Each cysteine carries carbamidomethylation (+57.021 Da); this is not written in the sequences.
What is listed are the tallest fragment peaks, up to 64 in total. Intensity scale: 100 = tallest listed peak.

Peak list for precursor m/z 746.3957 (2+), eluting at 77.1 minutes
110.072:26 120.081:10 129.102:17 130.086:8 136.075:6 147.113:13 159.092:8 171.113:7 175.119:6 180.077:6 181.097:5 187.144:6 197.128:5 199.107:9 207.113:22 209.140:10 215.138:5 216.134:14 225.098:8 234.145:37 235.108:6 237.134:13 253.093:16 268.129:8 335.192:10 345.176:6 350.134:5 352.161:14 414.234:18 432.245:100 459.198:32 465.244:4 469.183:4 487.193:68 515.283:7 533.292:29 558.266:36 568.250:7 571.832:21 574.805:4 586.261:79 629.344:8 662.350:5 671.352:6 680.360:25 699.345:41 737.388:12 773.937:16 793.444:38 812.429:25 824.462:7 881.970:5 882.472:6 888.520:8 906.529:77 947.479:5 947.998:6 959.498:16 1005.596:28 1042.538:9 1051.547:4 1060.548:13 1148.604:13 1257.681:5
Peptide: SFDHVILFTPTSK 99%
Formula: C70H106N16O20; Precursor error: -0.1 ppm; Explained intensity: 89%; Cleavages seen: 11 of 12; From protein: Dolichyl-diphosphooligosaccharide--protein glycosyltransferase subunit WBP1 (A0A0F7SIF1); Position in protein: 76-88; Species: Phaffia rhodozyma; Order not fixed by the main ion series: S1-F2
Identified fragments:
* 147.113 = y1 +K
* 234.145 = y2 +S
* 335.192 = y3 +T
* 432.245 = y4 +P
* 533.292 = y5 +T
* 680.360 = y6 +F
* 793.444 = y7 +L
* 906.529 = y8 +I
* 1005.596 = y9 +V
* 571.832 = y10²⁺ +H
* 1257.681 = y11 +D
* 629.344 = y11²⁺
* 235.108 = b2 +SF
* 350.134 = b3 +D
* 487.193 = b4 +H
* 586.261 = b5 +V
* 699.345 = b6 +I
* 812.429 = b7 +L
* 959.498 = b8 +F
* 1060.548 = b9 +T
* 129.102 = y1-H2O
* 130.086 = y1-NH3
* 216.134 = y2-H2O
* 414.234 = y4-H2O
* 515.283 = y5-H2O
* 662.350 = y6-H2O
* 888.520 = y8-H2O
* 469.183 = b4-H2O
* 568.250 = b5-H2O
* 1042.538 = b9-H2O
* 207.113 = a2
* 459.198 = a4
* 558.266 = a5
* 671.352 = a6
* 737.388 = p-H2O²⁺
* 171.113 = int TP-CO
* 181.097 = int TP-H2O
* 199.107 = int TP
* 209.140 = int HV-CO
* 225.098 = int DH-CO
* 237.134 = int HV
* 253.093 = int DH
* 352.161 = int DHV
* 465.244 = int DHVI
* 110.072 = H immonium
* 120.081 = F immonium

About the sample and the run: Organism: Phaffia rhodozyma. Sample conditions: strain: CBS 6938; material: cells; time: 12 h culture; extract: K-ε-GG ubiquitin remnant peptide enrichment. Proteolysis: trypsin. For these measurements the instrument was Q Exactive HF-X and fragmentation was done by HCD.